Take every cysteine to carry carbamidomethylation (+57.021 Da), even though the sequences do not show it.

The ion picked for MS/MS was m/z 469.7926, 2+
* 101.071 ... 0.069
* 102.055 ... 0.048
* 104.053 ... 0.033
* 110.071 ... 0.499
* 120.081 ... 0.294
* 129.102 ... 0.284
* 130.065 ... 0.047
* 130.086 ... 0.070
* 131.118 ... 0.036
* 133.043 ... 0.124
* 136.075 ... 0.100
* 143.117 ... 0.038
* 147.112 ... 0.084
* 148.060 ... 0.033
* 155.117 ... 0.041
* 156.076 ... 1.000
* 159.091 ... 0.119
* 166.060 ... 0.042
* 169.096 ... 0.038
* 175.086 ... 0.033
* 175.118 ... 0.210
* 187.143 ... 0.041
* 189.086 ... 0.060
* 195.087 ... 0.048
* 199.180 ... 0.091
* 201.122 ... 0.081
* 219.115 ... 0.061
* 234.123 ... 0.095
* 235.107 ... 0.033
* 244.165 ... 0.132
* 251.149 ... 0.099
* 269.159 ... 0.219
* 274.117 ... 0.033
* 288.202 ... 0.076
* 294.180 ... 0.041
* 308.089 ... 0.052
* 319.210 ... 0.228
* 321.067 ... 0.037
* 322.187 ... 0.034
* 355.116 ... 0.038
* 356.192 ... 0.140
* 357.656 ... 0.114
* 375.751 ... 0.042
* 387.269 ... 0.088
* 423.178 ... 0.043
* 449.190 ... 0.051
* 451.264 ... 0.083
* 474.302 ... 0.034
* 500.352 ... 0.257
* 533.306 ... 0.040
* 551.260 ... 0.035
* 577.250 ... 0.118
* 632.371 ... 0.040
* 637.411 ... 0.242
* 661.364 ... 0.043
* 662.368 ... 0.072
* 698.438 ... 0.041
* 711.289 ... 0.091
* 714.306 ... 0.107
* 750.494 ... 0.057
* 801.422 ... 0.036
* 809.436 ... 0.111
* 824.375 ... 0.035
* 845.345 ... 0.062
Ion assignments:
175.118: y1
288.202: y2
500.352: y4
201.122: b2
110.071: immonium H
Best hit: TVHTVLLR (likely, 65%); else TVTHVLLR (long shot, 25%)
The peaks leave doubt about the order of one residue pair.

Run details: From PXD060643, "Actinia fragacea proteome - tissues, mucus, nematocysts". Taxonomy: Actinia fragacea. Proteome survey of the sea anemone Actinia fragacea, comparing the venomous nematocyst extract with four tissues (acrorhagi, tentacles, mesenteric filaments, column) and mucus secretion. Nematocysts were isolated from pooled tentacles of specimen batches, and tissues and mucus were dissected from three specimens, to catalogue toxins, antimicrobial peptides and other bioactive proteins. Digestion of the proteins employed trypsin. Instrument: Q Exactive HF.